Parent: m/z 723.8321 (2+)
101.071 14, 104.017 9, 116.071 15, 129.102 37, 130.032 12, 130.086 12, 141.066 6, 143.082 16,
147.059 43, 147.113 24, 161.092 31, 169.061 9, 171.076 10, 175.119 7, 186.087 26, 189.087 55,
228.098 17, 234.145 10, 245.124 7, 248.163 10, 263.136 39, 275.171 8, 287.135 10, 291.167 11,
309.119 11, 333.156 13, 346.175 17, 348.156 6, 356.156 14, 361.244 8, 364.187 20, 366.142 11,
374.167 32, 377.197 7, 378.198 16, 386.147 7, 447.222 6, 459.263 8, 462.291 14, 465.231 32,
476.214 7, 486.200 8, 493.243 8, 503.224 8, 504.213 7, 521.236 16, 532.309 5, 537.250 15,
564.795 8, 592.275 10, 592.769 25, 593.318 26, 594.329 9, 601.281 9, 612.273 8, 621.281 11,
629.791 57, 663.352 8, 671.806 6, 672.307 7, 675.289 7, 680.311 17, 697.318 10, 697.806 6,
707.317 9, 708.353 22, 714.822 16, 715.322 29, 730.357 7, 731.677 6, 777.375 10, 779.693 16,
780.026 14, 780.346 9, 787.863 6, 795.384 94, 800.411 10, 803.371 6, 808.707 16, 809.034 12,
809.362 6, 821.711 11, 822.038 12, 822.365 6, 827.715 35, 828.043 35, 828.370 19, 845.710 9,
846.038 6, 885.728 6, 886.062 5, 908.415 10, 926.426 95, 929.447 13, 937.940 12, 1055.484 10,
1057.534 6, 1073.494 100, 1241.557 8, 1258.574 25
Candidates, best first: {"STGQFMSDKSSGSK": 0.99}
PTMs: none
Monoisotopic mass: 1445.6457 Da
Source protein: Uncharacterized protein (CXT95_01455, A0A2N8IXS5)
Protein's organism: Akkermansia muciniphila
Neutral mass: 1445.650 Da
Fragment ions:
m/z 1073.494: y10
m/z 926.426: y9
m/z 795.384: y8
m/z 629.791: y12^2+
m/z 189.087: b2
m/z 129.102: y1-H2O
m/z 465.231: y5
m/z 374.167: b4
m/z 161.092: a2
m/z 715.322: precursor-NH3^2+
m/z 186.087: internal-GQ
m/z 1258.574: y12
m/z 592.769: y11-NH3^2+
m/z 147.113: y1
m/z 708.353: y7
m/z 680.311: y13^2+
m/z 346.175: a4
m/z 228.098: b3-H2O
m/z 521.236: b5
m/z 378.198: y4
m/z 714.822: precursor-H2O^2+
m/z 537.250: y10^2+
m/z 356.156: b4-H2O
m/z 101.071: imm Q
m/z 333.156: internal-GQF
m/z 130.086: y1-NH3
m/z 621.281: y12-NH3^2+
m/z 291.167: y3
m/z 287.135: internal-TGQ
m/z 171.076: b2-H2O
m/z 234.145: y2
m/z 908.415: y9-H2O
m/z 1055.484: y10-H2O
m/z 592.275: y11-H2O^2+
m/z 777.375: y8-H2O
m/z 601.281: y11^2+
m/z 493.243: a5
m/z 503.224: b5-H2O
m/z 1241.557: y12-NH3
m/z 504.213: b5-NH3
m/z 672.307: y13-NH3^2+ iso1
m/z 671.806: y13-NH3^2+
m/z 447.222: y5-H2O

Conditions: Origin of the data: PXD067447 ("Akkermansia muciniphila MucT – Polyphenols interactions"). Species sampled: Akkermansia muciniphila ATCC BAA-835. The protease here was trypsin. Mass spectrometer: Orbitrap Exploris 480. Fragmentation method: HCD.